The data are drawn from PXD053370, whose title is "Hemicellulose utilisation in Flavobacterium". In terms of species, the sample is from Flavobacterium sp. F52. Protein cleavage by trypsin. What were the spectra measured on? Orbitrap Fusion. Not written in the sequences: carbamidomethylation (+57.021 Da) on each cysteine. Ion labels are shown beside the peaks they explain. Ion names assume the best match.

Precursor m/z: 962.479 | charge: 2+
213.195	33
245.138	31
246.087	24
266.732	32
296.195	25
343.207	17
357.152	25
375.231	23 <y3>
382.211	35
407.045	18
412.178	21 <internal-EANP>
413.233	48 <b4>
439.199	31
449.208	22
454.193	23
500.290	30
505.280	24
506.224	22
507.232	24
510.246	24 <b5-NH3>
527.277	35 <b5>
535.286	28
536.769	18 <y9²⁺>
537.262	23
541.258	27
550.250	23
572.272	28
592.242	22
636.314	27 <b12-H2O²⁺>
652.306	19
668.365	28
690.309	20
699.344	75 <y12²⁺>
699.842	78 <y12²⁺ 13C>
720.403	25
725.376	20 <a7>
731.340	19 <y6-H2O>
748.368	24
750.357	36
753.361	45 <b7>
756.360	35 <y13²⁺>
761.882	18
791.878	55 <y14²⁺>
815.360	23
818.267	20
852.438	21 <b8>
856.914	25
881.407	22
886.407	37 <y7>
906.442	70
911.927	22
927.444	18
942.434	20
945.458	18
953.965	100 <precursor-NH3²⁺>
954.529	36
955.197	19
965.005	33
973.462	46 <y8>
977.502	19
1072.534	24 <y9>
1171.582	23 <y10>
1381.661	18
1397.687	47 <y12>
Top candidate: IVEANPEVVSHNMETVR
Reliability: 99%
Monoisotopic mass: 1922.9520 Da; Intensity explained: 43%; Cleavages seen: 8 of 16; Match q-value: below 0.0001; Neutral mass: 1922.943 Da; Order not fixed by the main ion series: I1-E3, P6-E7, H11-E14, T15-R17